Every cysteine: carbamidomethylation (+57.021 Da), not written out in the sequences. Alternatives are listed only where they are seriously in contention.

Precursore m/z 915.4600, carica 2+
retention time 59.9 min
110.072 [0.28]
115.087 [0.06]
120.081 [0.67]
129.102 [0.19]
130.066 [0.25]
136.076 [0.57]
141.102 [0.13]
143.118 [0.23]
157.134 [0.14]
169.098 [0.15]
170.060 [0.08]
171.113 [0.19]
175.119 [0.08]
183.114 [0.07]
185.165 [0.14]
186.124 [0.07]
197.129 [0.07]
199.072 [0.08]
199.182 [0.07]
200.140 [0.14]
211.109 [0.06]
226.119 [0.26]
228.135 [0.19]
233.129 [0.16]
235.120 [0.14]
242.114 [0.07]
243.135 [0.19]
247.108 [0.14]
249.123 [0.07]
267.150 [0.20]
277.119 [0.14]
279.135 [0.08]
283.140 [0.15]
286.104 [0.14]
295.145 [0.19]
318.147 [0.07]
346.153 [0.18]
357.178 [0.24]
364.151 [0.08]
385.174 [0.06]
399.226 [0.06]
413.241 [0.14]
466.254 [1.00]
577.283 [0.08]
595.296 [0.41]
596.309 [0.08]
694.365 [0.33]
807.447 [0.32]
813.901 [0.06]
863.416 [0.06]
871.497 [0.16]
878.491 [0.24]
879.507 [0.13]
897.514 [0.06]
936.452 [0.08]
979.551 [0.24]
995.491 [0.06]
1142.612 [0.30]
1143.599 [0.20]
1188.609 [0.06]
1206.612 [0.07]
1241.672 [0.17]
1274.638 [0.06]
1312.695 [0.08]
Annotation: imm. H = 110.072, imm. F = 120.081, imm. Y = 136.076, internal PA-CO = 141.102, internal AV-CO = 143.118, internal PA = 169.098, internal AV = 171.113, y1 = 175.119, a3 = 228.135, internal PH = 235.120, internal ALVE = 413.241, y4 = 466.254, y5-H2O = 577.283, y5 = 595.296, y6 = 694.365, y7 = 807.447, y8 = 878.491, y9 = 979.551, y10 = 1142.612, y11 = 1241.672, y12 = 1312.695
Candidate: SPAN[+0.9840]FAVYTALVEPHGR (prob. 0.95)
Modified residues: deamidation on N4; Chemical formula: C83H124N22O25; Precursor error: -2.9 ppm; Share of listed intensity explained: 54%; Bond coverage: 10 of 16; Protein's organism: Homo sapiens; Neutral mass: 1828.905 Da; Order not fixed by the main ion series: S1-F5, P14-G16

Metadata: Taxon: Homo sapiens. Acquired with HCD fragmentation.